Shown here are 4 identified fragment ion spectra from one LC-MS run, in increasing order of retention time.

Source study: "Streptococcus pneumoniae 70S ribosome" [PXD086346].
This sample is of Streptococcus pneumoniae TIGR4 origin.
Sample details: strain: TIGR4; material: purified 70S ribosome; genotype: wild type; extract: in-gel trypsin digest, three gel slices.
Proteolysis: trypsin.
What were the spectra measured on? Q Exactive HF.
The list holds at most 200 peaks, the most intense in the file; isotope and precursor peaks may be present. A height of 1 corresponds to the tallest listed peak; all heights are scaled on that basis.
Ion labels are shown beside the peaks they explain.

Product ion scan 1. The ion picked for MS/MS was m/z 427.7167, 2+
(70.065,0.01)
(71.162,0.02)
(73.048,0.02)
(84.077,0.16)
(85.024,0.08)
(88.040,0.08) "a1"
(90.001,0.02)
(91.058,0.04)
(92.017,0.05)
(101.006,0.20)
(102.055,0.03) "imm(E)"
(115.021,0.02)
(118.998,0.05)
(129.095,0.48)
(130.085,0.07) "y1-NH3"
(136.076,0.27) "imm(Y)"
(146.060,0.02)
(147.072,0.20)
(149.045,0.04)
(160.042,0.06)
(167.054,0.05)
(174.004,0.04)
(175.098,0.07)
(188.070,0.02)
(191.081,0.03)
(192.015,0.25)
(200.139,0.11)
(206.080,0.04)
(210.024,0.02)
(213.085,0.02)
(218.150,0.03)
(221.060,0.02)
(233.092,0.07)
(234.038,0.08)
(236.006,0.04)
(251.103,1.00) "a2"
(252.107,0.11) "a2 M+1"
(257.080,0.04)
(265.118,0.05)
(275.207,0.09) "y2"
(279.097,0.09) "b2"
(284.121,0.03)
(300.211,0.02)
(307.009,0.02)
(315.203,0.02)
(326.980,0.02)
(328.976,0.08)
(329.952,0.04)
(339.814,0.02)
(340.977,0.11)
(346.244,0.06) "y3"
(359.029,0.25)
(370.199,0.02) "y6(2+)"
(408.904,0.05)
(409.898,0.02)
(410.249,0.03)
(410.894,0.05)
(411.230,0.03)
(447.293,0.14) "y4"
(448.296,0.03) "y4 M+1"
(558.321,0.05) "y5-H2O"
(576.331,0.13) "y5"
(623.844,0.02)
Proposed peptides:
- DYETAKK (0.99)

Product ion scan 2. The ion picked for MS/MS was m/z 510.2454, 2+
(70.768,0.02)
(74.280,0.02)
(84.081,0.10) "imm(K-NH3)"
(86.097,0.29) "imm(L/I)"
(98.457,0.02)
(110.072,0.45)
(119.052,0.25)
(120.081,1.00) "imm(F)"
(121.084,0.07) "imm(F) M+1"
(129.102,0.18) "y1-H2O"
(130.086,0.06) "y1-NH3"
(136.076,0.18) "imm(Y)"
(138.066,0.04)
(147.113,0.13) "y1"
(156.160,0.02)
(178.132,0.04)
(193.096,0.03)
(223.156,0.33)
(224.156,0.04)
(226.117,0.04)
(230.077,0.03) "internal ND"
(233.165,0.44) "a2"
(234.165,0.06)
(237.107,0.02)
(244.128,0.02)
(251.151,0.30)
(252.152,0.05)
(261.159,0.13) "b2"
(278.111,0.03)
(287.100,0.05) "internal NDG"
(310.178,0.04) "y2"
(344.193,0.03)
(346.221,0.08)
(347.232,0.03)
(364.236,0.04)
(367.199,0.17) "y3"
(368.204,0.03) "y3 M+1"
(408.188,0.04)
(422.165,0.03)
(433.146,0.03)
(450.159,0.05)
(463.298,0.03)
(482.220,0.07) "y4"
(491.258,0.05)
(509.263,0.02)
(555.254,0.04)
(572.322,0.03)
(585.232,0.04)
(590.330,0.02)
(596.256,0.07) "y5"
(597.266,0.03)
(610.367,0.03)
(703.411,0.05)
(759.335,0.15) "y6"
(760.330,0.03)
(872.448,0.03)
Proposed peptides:
- FLYNDGYK (0.99)

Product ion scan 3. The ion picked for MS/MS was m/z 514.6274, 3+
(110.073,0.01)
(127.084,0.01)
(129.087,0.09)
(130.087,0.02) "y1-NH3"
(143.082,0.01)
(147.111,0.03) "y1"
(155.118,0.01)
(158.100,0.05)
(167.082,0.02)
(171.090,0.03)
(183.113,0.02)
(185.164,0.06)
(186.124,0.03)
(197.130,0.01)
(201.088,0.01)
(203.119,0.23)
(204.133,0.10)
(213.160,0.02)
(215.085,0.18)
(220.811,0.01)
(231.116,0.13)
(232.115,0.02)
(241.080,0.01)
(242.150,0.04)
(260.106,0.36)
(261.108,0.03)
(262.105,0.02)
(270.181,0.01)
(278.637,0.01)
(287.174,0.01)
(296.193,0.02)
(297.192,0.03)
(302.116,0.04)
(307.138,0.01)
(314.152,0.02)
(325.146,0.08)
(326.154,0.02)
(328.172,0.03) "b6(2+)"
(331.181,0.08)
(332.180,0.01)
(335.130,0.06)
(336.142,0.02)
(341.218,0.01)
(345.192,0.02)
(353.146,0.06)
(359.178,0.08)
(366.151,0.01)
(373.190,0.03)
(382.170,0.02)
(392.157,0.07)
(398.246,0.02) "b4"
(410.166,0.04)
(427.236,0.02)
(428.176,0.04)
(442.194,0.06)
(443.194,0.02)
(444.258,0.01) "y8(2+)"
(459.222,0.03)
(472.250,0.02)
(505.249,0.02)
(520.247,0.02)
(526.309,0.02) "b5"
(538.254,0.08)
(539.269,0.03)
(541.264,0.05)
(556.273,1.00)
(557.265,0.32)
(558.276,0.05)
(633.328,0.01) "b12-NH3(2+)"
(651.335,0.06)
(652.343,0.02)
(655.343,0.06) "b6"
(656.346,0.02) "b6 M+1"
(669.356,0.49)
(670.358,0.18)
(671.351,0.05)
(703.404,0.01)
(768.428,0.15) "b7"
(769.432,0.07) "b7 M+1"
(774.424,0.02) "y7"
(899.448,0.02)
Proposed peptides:
- RVAAQELAEADKIK (0.90)

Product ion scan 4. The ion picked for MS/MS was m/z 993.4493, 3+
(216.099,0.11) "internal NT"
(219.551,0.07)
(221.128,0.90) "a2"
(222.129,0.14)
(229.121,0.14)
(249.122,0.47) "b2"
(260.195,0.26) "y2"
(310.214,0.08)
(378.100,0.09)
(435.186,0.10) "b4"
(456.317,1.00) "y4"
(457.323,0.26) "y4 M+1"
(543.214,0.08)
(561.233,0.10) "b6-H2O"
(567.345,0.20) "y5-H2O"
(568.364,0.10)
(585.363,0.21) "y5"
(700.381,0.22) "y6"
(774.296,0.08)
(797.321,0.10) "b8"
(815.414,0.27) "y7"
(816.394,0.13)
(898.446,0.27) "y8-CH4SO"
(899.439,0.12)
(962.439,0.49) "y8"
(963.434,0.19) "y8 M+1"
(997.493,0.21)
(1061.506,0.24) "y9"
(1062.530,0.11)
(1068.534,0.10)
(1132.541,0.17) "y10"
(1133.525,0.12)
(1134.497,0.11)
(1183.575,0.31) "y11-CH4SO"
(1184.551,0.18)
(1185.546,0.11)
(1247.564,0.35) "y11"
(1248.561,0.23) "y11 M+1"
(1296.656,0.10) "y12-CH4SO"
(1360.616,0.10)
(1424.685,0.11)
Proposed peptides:
- TFADGSSMYDSLNTGAIDAVM(+15.99)DDEPVLK (0.90)